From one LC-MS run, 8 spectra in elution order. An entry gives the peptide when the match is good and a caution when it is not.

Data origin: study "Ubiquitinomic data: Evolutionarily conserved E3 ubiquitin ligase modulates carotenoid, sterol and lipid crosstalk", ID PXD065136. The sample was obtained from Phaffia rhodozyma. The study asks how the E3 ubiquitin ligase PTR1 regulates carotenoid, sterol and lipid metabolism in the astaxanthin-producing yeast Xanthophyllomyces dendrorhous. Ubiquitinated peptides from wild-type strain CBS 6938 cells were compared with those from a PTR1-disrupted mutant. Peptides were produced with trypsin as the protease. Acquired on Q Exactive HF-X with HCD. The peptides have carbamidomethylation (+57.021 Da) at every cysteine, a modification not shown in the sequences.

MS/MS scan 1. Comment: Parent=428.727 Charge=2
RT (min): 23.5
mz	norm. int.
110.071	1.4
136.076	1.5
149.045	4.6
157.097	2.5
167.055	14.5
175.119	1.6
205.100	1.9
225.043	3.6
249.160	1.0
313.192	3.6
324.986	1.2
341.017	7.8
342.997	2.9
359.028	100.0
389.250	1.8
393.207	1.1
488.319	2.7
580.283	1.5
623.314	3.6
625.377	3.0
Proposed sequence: ACHVTIR
Estimated confidence: 90%
Competing matches: none
Modifications: only the fixed ones
Formula: C35H61N13O10S
Calculated monoisotopic mass: 855.4385 Da
Bonds covered: 5 of 6
From protein: 60s ribosomal protein l11 (A0A0F7SPJ2)
Position in protein: 73-79
Protein's organism: Phaffia rhodozyma
Measured neutral mass: 855.439 Da
Order taken from the database: T5-I6
Annotation: 110.071 -> immonium H; 175.119 -> y(1); 313.192 -> y(5)²⁺; 389.250 -> y(3); 393.207 -> y(6)²⁺; 488.319 -> y(4); 625.377 -> y(5)

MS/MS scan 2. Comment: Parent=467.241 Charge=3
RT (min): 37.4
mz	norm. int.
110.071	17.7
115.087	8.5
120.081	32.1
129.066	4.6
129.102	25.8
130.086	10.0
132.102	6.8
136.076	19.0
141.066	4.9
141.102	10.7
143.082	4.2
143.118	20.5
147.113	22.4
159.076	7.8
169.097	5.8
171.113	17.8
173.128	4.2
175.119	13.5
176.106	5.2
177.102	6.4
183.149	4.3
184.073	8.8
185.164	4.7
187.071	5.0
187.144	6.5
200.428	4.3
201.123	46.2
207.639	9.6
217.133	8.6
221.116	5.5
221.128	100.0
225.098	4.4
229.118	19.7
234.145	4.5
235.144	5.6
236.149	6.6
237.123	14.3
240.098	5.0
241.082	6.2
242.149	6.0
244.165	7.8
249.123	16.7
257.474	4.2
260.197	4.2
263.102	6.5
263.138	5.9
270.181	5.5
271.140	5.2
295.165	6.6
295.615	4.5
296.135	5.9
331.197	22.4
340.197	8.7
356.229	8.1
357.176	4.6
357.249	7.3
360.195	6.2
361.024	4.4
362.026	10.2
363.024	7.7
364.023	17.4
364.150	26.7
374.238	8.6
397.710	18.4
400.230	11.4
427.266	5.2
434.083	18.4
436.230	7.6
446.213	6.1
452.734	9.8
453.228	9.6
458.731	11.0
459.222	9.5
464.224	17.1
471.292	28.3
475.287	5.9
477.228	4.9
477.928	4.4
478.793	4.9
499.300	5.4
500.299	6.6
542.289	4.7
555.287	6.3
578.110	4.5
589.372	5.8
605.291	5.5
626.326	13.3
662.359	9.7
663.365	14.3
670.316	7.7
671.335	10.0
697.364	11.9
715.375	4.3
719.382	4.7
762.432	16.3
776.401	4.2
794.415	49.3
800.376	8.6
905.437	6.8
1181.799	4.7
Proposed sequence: TFDLQPAASHPSK selected as M+1
Estimated confidence: 99%
Competing matches: none
Modifications: none
Formula: C62H95N17O20
Calculated monoisotopic mass: 1397.6939 Da
Bonds covered: 9 of 12
From protein: Uncharacterized conserved protein (A0A0F7SKE1)
Position in protein: 1817-1829
Protein's organism: Phaffia rhodozyma
Measured neutral mass: 1398.701 Da (M+1 peak)
Order taken from the database: T1-F2, L4-Q5, S9-H10
Annotation: 110.071 -> immonium H; 120.081 -> immonium F; 129.102 -> y(1)-H2O; 130.086 -> y(1)-NH3; 147.113 -> y(1); 221.128 -> a(2); 234.145 -> y(2); 249.123 -> b(2); 296.135 -> int ASH; 331.197 -> y(3); 357.176 -> int DLQ; 364.150 -> b(3); 397.710 -> y(8)²⁺; 452.734 -> y(9)-H2O²⁺; 453.228 -> y(9)-NH3²⁺; 459.222 -> b(4)-H2O; 464.224 -> int PAASH; 555.287 -> y(5); 605.291 -> b(5); 626.326 -> y(6); 697.364 -> y(7); 776.401 -> y(8)-H2O; 794.415 -> y(8)

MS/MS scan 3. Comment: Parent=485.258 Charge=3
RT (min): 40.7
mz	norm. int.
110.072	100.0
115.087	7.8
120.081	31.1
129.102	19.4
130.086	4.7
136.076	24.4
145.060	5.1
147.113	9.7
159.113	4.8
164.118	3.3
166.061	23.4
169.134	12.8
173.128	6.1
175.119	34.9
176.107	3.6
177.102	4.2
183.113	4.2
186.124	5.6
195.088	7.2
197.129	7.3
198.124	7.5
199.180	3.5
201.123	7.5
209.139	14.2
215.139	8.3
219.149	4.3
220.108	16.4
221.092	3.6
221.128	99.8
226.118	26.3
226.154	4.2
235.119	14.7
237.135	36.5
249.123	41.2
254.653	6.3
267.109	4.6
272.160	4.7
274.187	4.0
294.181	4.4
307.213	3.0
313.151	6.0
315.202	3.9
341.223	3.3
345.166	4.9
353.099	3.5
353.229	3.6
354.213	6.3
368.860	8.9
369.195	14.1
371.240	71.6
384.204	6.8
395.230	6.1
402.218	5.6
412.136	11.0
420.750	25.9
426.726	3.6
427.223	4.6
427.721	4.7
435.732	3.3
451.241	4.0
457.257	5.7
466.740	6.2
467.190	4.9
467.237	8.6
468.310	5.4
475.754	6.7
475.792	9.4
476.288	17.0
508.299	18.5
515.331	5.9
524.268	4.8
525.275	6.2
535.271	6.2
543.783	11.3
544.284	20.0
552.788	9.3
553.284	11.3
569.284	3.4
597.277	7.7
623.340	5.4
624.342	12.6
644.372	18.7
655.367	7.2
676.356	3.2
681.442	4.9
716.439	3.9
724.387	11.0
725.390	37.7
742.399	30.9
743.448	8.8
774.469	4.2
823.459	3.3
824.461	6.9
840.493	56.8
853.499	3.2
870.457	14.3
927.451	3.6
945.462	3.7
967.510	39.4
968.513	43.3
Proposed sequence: TFVHPQSFHPVR selected as M+2
Estimated confidence: 99%
Competing matches: none
Modifications: none
Formula: C68H98N20O16
Calculated monoisotopic mass: 1450.7470 Da
Bonds covered: 10 of 11
From protein: SAP18 (A0A0F7SLZ9)
Position in protein: 26-37
Protein's organism: Phaffia rhodozyma
Measured neutral mass: 1452.752 Da (M+2 peak)
Order taken from the database: T1-F2
Annotation: 110.072 -> immonium H; 120.081 -> immonium F; 169.134 -> int PV-CO; 175.119 -> y(1); 186.124 -> y(3)²⁺; 197.129 -> int PV; 198.124 -> int PQ-CO; 209.139 -> int VH-CO; 221.128 -> a(2); 226.118 -> int PQ; 235.119 -> int HP; 237.135 -> int VH; 249.123 -> b(2); 254.653 -> y(4)²⁺; 274.187 -> y(2); 313.151 -> int PQS; 353.229 -> y(3)-H2O; 354.213 -> y(3)-NH3; 368.860 -> y(9)³⁺; 369.195 -> y(9)³⁺ iso1; 371.240 -> y(3); 384.204 -> int FVH; 426.726 -> y(7)-H2O²⁺; 427.223 -> y(7)-NH3²⁺; 427.721 -> y(7)-NH3²⁺ iso1; 435.732 -> y(7)²⁺; 467.237 -> b(4)-H2O; 508.299 -> y(4); 543.783 -> y(9)-H2O²⁺; 544.284 -> y(9)-H2O²⁺ iso1; 552.788 -> y(9)²⁺; 553.284 -> y(9)²⁺ iso1; 597.277 -> int PQSFH; 655.367 -> y(5); 724.387 -> y(6)-H2O; 725.390 -> y(6)-H2O iso1; 742.399 -> y(6); 870.457 -> y(7); 967.510 -> y(8); 968.513 -> y(8) iso1

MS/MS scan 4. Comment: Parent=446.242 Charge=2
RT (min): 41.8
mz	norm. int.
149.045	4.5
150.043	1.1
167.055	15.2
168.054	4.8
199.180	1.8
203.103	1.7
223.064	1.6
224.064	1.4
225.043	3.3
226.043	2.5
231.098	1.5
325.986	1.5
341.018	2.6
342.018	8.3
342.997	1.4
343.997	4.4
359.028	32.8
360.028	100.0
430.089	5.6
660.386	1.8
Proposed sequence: unassigned
Measured neutral mass: 890.469 Da

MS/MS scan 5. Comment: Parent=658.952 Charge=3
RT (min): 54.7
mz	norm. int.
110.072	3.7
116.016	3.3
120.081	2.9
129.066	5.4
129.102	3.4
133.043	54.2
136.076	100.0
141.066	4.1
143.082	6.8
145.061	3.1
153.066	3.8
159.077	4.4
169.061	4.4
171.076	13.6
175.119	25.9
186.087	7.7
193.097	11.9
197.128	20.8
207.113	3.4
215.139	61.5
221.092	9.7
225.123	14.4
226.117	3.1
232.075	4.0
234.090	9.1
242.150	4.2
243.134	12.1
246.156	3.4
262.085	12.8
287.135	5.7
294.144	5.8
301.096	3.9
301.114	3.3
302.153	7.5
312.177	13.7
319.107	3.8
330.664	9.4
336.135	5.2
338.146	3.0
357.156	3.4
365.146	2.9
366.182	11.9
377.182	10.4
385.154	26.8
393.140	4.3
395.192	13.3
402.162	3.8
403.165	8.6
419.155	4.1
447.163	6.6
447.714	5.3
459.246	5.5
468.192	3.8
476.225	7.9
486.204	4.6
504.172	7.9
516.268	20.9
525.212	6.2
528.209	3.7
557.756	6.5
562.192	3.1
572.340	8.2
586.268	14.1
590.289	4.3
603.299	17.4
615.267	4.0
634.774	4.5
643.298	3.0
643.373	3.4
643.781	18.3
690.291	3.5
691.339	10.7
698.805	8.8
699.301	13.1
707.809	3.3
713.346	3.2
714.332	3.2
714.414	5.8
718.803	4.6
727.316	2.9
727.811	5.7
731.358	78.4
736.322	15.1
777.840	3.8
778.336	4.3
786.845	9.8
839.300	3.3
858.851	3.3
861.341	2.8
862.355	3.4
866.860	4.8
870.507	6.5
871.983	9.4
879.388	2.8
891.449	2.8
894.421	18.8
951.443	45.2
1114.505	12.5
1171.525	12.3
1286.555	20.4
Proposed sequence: ELCTGQN[Deamidated]GYGYAGSGFHR
Estimated confidence: 99%
Competing matches: none
Modifications: deamidation on N7
Formula: C84H119N25O29S
Calculated monoisotopic mass: 1973.8326 Da
Bonds covered: 16 of 17
From protein: Peptidyl-prolyl cis-trans isomerase (A0A0F7SEU3)
Position in protein: 36-53
Protein's organism: Phaffia rhodozyma
Measured neutral mass: 1973.834 Da
Order taken from the database: E1-L2
Annotation: 110.072 -> immonium H; 120.081 -> immonium F; 129.066 -> int AG; 133.043 -> immonium C(cam); 136.076 -> immonium Y; 141.066 -> int TG-H2O; 145.061 -> int GS; 159.077 -> int TG; 175.119 -> y(1); 186.087 -> int GQ; 193.097 -> int GY-CO; 215.139 -> a(2); 221.092 -> int GY; 225.123 -> b(2)-H2O; 234.090 -> int CT-CO; 243.134 -> b(2); 262.085 -> int CT; 287.135 -> int TGQ; 301.096 -> int CTG-H2O; 301.114 -> int GQN[Deamidated]; 302.153 -> y(5)²⁺; 312.177 -> y(2); 319.107 -> int CTG; 330.664 -> y(6)²⁺; 366.182 -> y(7)²⁺; 385.154 -> b(3)-H2O; 393.140 -> int N[Deamidated]GYG; 402.162 -> int TGQN[Deamidated]; 403.165 -> b(3); 447.163 -> int CTGQ; 447.714 -> y(8)²⁺; 459.246 -> y(3); 476.225 -> y(9)²⁺; 486.204 -> b(4)-H2O; 516.268 -> y(4); 557.756 -> y(10)²⁺; 586.268 -> y(11)²⁺; 603.299 -> y(5); 634.774 -> y(12)-H2O²⁺; 643.298 -> y(6)-NH3; 643.781 -> y(12)²⁺; 698.805 -> y(13)-H2O²⁺; 699.301 -> y(13)-NH3²⁺; 707.809 -> y(13)²⁺; 713.346 -> y(7)-H2O; 714.332 -> y(7)-NH3; 727.316 -> y(14)-H2O²⁺; 727.811 -> y(14)-NH3²⁺; 731.358 -> y(7); 736.322 -> y(14)²⁺; 777.840 -> y(15)-H2O²⁺; 778.336 -> y(15)-NH3²⁺; 786.845 -> y(15)²⁺; 861.341 -> b(8); 866.860 -> y(16)²⁺; 894.421 -> y(8); 951.443 -> y(9); 1114.505 -> y(10); 1171.525 -> y(11); 1286.555 -> y(12)

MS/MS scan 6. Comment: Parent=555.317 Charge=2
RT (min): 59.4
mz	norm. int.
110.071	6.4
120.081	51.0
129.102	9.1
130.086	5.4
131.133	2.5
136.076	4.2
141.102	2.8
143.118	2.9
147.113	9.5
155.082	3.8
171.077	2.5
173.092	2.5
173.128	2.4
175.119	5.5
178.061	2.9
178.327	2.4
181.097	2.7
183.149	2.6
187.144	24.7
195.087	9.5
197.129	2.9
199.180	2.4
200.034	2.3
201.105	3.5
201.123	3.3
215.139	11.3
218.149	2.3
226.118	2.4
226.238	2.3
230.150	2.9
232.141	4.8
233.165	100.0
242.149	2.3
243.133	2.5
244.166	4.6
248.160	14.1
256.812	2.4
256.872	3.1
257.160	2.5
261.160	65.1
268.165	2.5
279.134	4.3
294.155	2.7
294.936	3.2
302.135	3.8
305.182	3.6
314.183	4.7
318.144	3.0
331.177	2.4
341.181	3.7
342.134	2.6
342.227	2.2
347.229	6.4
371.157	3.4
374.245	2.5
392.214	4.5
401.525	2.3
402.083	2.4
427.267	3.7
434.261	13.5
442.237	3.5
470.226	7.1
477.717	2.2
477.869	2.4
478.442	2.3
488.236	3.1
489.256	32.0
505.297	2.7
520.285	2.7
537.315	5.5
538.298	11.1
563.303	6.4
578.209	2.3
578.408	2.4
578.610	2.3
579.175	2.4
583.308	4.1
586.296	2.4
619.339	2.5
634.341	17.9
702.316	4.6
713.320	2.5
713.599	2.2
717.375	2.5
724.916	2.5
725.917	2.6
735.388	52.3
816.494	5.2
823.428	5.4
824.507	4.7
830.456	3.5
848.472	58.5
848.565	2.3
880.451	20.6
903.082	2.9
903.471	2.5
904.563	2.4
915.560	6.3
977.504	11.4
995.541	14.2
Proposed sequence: IFITAESVTK selected as M+1
Estimated confidence: 99%
Competing matches: none
Modifications: none
Formula: C51H85N11O16
Calculated monoisotopic mass: 1107.6176 Da
Bonds covered: 9 of 9
From protein: Phosphatase (A0A0F7SPR5)
Position in protein: 149-158
Protein's organism: Phaffia rhodozyma
Measured neutral mass: 1108.619 Da (M+1 peak)
Order taken from the database: none
Annotation: 120.081 -> immonium F; 129.102 -> y(1)-H2O; 130.086 -> y(1)-NH3; 147.113 -> y(1); 155.082 -> int TA-H2O; 173.092 -> int TA; 173.128 -> int VT-CO; 187.144 -> int IT-CO; 197.129 -> int IT-H2O; 201.123 -> int VT; 215.139 -> int IT; 230.150 -> y(2)-H2O; 233.165 -> a(2); 248.160 -> y(2); 261.160 -> b(2); 302.135 -> int TAE; 347.229 -> y(3); 374.245 -> b(3); 434.261 -> y(4); 563.303 -> y(5); 634.341 -> y(6); 717.375 -> y(7)-H2O; 735.388 -> y(7); 830.456 -> y(8)-H2O; 848.472 -> y(8); 995.541 -> y(9)

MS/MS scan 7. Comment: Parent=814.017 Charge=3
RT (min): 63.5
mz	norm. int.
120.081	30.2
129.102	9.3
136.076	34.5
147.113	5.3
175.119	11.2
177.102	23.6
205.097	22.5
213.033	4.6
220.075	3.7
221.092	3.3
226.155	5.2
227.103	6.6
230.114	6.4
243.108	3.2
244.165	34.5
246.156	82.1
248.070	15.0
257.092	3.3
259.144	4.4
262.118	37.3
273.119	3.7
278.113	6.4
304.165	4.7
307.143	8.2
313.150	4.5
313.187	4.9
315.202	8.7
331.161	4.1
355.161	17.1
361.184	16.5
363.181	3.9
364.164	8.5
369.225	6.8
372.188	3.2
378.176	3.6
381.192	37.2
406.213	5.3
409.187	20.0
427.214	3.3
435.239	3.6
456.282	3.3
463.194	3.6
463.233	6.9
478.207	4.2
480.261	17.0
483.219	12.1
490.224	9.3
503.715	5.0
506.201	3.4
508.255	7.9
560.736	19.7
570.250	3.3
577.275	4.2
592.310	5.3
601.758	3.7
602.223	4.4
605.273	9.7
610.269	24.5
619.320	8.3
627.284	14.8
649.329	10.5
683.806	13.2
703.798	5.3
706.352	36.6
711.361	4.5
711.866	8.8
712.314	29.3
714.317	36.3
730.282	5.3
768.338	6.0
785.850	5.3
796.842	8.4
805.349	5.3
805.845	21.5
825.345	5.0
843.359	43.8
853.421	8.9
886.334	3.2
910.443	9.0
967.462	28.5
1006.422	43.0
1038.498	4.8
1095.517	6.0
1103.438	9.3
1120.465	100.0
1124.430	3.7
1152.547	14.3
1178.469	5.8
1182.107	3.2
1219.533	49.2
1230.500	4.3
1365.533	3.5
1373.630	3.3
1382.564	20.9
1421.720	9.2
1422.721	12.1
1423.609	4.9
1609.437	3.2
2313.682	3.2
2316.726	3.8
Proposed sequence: SCPEQQSSYGYGGAGGFGGGGYAPK selected as M+1
Estimated confidence: 99%
Competing matches: none
Modifications: only the fixed ones
Formula: C105H147N29O37S
Calculated monoisotopic mass: 2438.0233 Da
Bonds covered: 16 of 24
From protein: Zinc knuckle domain protein (A0A0F7SHP6)
Position in protein: 82-106
Protein's organism: Phaffia rhodozyma
Measured neutral mass: 2439.029 Da (M+1 peak)
Order taken from the database: S1-C2, P3-Q5, S7-G10, G20-Y22
Annotation: 120.081 -> immonium F; 129.102 -> y(1)-H2O; 136.076 -> immonium Y; 147.113 -> y(1); 220.075 -> a(2); 226.155 -> y(2)-H2O; 243.108 -> int GGAG; 244.165 -> y(2); 248.070 -> b(2); 262.118 -> int GGF; 278.113 -> int GYG; 315.202 -> y(3); 355.161 -> int PEQ; 427.214 -> y(9)²⁺; 483.219 -> int PEQQ; 570.250 -> int PEQQS; 592.310 -> y(6); 602.223 -> b(5); 649.329 -> y(7); 706.352 -> y(8); 730.282 -> b(6); 853.421 -> y(9); 886.334 -> b(8)-H2O; 910.443 -> y(10); 967.462 -> y(11); 1038.498 -> y(12); 1095.517 -> y(13); 1124.430 -> b(10); 1152.547 -> y(14)

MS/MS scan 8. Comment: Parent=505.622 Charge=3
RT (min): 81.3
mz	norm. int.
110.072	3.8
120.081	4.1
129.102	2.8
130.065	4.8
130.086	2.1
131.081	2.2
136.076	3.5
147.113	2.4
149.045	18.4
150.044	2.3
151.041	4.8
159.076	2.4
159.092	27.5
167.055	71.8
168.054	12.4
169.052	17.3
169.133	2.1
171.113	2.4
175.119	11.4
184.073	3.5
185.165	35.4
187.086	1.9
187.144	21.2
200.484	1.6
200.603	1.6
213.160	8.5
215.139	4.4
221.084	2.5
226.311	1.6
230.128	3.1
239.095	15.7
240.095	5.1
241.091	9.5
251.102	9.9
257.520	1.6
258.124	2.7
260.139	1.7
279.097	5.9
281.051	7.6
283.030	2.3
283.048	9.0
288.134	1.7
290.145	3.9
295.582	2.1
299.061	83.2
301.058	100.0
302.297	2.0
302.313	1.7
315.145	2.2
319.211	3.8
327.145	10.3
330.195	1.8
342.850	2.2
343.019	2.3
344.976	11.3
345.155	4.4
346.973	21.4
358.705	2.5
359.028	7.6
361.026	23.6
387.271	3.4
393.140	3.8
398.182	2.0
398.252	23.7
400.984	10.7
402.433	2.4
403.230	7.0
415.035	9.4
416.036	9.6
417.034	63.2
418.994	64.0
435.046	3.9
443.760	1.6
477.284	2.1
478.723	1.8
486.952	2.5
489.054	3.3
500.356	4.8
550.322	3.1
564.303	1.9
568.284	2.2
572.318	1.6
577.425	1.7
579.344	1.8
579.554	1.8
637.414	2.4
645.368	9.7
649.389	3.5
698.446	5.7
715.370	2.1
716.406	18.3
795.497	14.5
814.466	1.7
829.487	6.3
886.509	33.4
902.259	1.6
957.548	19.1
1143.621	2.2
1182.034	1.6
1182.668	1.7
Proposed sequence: VLGTWAGLAK[GG]IDR selected as M+1
Estimated confidence: 99%
Competing matches: none
Modifications: a diglycine remnant of ubiquitin on K10
Formula: C68H112N20O19
Calculated monoisotopic mass: 1512.8413 Da
Bonds covered: 10 of 12
From protein: 40S ribosomal protein S12 (A0A0F7SMC9)
Position in protein: 100-112
Protein's organism: Phaffia rhodozyma
Measured neutral mass: 1513.844 Da (M+1 peak)
Order taken from the database: V1-L2, G3-T4
Annotation: 159.092 -> immonium W; 175.119 -> y(1); 185.165 -> a(2); 213.160 -> b(2); 290.145 -> y(2); 358.705 -> y(5)²⁺; 403.230 -> y(3); 443.760 -> y(7)²⁺; 572.318 -> y(9)²⁺; 645.368 -> y(4); 716.406 -> y(5); 829.487 -> y(6); 886.509 -> y(7); 957.548 -> y(8); 1143.621 -> y(9)